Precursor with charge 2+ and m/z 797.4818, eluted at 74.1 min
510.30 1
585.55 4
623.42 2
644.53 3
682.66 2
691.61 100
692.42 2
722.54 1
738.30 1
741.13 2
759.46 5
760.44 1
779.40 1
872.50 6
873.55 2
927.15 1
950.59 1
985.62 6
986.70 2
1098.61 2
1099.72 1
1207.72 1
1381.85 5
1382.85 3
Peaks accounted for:
644.53 → y5
759.46 → y6 +D
872.50 → y7 +I
985.62 → y8 +L
585.55 → y10(2+) +AL
1381.85 → y12 +PD
691.61 → y12(2+)
741.13 → y13(2+) +V
722.54 → b7
950.59 → b9 +ID
682.66 → y12-18(2+)
760.44 → y6 13C
873.55 → y7 13C
986.70 → y8 13C
1382.85 → y12 13C
Call: LVPDALLIDIIKDR
Confidence in the match: almost certain
Chemical formula: C73H128N18O21 | Theoretical neutral mass: 1592.9501 Da | Backbone bonds with an ion: 7 of 13 | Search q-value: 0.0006 | Neutral mass: 1592.949 Da

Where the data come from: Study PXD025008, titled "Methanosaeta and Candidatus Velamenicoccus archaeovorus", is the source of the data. Metaproteomics of a methanogenic limonene-degrading enrichment culture containing Methanosaeta and the Omnitrophica (OP3) epibiont Candidatus Velamenicoccus archaeovorus, to study its predatory metabolism. Two replicate cultures were split by differential centrifugation into three cell fractions (10kS cells, 100S aggregates, 100S cells), each separated by SDS-PAGE into 10 gel slices. The sample: run type: fraction series; organism: Methanosaeta and Candidatus Velamenicoccus archaeovorus (enrichment culture); material: cells; medium: methanogenic medium with limonene as carbon source; fraction: gel slice 10. enzyme=trypsin. These are CID spectra acquired on LTQ Orbitrap Velos. Fragment m/z values are accurate only to about 0.5.